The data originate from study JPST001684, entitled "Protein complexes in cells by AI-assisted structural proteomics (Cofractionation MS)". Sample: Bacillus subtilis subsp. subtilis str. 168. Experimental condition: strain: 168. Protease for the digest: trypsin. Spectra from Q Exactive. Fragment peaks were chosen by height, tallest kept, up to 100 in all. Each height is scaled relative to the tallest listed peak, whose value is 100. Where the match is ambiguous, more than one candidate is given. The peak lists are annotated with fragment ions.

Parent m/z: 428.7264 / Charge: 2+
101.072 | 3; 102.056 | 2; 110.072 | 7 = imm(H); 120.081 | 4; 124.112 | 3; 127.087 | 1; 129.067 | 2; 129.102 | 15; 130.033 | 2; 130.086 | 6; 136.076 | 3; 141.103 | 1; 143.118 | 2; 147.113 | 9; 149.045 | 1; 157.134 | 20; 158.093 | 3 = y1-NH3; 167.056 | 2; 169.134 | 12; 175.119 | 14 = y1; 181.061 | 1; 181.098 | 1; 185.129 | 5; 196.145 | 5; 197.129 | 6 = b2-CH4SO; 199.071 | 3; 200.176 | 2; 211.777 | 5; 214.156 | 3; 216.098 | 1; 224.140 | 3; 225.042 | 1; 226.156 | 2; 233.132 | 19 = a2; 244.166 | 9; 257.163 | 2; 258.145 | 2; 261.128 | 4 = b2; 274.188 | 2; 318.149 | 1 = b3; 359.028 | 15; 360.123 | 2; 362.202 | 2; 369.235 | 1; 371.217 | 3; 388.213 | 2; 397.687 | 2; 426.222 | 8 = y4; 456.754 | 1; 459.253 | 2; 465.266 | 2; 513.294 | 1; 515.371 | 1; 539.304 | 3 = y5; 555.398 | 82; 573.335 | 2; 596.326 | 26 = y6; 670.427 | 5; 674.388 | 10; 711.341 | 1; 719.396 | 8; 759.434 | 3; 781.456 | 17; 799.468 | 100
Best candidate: M[+15.9949]IGLGGHR
How sure: high
PTMs: oxidation on M1
Formula: C35H61N13O10S
Calculated mass: 855.4385 Da
Mass error: -0.3 ppm
Matched intensity: 19%
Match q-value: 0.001
From protein: Phosphoserine aminotransferase (serC, P80862)
Observed mass: 855.438 Da
Order taken from the database: M1-I2, G5-H7